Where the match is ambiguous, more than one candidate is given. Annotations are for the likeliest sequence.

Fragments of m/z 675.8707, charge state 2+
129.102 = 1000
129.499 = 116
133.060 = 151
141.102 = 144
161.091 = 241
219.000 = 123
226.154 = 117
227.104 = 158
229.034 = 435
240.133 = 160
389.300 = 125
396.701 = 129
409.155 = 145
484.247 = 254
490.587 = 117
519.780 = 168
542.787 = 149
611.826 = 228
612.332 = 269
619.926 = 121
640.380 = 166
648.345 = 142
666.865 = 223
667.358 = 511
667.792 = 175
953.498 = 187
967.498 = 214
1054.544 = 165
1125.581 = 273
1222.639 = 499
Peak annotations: y1 133.060, y8 953.498, y9 1054.544, y10 1125.581, y11 1222.639, y11++ 611.826, b2 226.154, parent-H2O++ 666.865, parent-NH3++ 667.358, y11++ iso1 612.332
ID: KPATSYVRTTIN, 99%
Chemical formula: C59H99N17O19; Theoretical neutral mass: 1349.7303 Da; Error: -2.6 ppm; Matched intensity: 38%; Bond coverage: 5 of 11; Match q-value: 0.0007; Protein match: Large ribosomal subunit protein eL28 (RPL28, P46779); Precursor neutral mass: 1349.727 Da; Order not fixed by the main ion series: S5-I11

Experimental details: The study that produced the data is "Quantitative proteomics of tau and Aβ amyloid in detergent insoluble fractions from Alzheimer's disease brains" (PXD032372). Material from Homo sapiens was analysed. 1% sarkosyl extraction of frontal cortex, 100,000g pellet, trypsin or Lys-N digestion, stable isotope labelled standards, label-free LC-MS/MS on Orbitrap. Sample conditions: material: frontal cortex; clinical group: Alzheimer's disease. Digested with Lys-N. Run on Orbitrap Eclipse, fragmented with HCD.